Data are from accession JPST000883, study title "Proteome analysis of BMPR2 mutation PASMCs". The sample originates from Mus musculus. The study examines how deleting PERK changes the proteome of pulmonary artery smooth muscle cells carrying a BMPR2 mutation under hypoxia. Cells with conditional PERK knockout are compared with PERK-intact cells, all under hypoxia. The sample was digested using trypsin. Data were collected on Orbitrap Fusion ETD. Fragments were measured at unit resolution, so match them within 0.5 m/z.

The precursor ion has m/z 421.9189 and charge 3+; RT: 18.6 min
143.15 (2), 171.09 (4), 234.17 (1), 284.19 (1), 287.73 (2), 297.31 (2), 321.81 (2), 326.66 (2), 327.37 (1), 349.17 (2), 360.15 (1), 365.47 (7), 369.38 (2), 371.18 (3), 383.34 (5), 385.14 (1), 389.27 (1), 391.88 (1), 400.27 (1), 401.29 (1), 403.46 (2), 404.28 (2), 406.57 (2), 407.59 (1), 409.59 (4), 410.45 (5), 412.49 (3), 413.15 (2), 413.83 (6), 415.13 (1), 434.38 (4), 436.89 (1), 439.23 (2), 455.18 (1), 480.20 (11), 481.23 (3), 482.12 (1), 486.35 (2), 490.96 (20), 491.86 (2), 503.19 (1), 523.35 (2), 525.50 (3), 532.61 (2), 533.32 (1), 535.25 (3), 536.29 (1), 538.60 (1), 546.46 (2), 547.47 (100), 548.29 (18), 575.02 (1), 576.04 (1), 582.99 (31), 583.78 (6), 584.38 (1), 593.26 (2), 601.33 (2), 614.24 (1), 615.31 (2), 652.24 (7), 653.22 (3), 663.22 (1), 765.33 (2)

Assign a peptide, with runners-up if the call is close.
VAIIESYKGKR
How sure: 0.99

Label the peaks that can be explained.
171.09	b_2
434.38	y_7^2+
490.96	y_8^2+
547.47	y_9^2+
582.99	y_10^2+

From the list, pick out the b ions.
b2.

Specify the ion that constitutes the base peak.
Ion y_9^2+ is the peak at m/z 547.47: the last 9 residues (IIESYKGKR), charge 2+.